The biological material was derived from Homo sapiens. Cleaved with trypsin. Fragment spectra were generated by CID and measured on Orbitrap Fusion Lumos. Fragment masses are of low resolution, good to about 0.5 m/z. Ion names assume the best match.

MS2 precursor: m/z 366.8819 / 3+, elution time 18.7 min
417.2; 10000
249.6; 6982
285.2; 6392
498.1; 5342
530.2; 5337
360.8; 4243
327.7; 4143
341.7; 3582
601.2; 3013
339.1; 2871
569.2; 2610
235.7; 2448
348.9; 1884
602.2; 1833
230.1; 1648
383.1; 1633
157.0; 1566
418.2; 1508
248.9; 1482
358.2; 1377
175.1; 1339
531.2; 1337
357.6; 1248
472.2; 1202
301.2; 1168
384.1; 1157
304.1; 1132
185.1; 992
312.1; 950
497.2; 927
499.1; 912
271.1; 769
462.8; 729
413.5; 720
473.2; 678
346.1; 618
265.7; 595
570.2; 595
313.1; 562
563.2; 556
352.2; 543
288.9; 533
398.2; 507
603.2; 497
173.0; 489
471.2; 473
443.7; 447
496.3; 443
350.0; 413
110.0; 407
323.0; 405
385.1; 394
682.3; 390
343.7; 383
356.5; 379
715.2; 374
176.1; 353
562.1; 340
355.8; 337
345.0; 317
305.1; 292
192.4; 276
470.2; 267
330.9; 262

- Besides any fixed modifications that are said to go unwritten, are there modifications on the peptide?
  Yes. Modification(s): a TMT 6/10/11-plex tag on the N-terminus.

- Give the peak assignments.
  110.0 imm H; 157.0 y1-H2O; 175.1 y1; 249.6 b2++; 265.7 y4++; 285.2 b3++; 301.2 y5++; 304.1 y2; 341.7 b4++; 360.8 precursor-H2O+++; 398.2 b5++; 417.2 y3; 418.2 y3 M+1; 462.8 b6++; 470.2 a2; 498.1 b2; 499.1 b2 M+1; 530.2 y4; 531.2 y4 M+1; 569.2 b3; 570.2 b3 M+1; 601.2 y5; 682.3 b4

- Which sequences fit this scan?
  (tmt)-MHAIIER
Assignment confidence: 99%